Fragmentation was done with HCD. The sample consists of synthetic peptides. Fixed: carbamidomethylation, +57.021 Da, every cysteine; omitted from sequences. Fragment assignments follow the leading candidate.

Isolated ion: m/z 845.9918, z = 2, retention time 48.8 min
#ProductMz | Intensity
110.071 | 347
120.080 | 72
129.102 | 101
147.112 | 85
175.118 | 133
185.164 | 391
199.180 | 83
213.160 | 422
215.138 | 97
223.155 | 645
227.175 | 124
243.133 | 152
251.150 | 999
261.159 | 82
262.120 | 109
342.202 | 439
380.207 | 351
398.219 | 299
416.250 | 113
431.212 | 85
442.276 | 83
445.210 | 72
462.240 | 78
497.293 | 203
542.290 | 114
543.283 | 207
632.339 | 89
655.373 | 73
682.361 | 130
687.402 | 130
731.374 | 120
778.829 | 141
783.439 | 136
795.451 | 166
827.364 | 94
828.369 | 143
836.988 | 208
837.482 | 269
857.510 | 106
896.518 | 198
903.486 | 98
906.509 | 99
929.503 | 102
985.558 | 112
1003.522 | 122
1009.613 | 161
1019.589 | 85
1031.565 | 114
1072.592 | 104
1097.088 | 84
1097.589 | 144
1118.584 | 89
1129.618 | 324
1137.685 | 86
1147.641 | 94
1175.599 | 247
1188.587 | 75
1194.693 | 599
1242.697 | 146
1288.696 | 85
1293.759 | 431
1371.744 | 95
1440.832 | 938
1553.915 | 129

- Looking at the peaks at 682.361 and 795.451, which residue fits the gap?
  Between the peaks lies a gap of 113.090, matching leucine or isoleucine (L/I), for which the residue mass is 113.084.

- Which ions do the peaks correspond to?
  251.150 is b2, 1440.832 is y13, 223.155 is a2, 1194.693 is y11, 1293.759 is y12, 380.207 is b3-H2O, 110.071 is immonium H, 398.219 is b3, 837.482 is parent-NH3++, 836.988 is parent-H2O++, 497.293 is b4, 896.518 is y8, 795.451 is b7, 1009.613 is y9, 783.439 is y7, 175.118 is y1, 682.361 is b6, 1553.915 is y14, 227.175 is int(LI), 1137.685 is y10, 199.180 is int(LI-CO), 442.276 is y4, 261.159 is int(LF), 120.080 is immonium F

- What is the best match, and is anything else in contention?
  1. HLFVGQLIQNVGPIR: 0.99

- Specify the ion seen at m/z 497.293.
  That's b4 at m/z 497.293, in other words the first 4 residues (HLFV), charge 1+.